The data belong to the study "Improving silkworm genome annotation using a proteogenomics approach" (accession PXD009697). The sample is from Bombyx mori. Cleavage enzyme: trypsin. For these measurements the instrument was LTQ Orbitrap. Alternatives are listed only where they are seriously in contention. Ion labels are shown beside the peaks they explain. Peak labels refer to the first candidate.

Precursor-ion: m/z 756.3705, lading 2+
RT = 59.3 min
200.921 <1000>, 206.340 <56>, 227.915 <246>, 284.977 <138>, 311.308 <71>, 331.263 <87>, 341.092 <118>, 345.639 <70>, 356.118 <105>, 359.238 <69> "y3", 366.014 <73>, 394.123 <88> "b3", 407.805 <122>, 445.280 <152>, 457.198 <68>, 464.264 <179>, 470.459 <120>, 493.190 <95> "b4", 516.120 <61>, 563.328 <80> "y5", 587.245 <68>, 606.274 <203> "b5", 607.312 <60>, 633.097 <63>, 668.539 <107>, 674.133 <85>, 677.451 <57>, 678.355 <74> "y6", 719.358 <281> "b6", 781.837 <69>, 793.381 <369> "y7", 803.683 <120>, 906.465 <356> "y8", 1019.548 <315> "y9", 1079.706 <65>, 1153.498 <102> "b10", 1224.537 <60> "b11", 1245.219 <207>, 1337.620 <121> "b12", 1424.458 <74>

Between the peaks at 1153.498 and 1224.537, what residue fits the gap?
It works out to 71.039, which fits alanine (A) (residue mass 71.037).

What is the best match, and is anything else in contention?
DYDVLLDDGFALR (99%)

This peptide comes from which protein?
thioredoxin-dependent peroxiredoxin (Q1HPQ1), residues 142 to 154.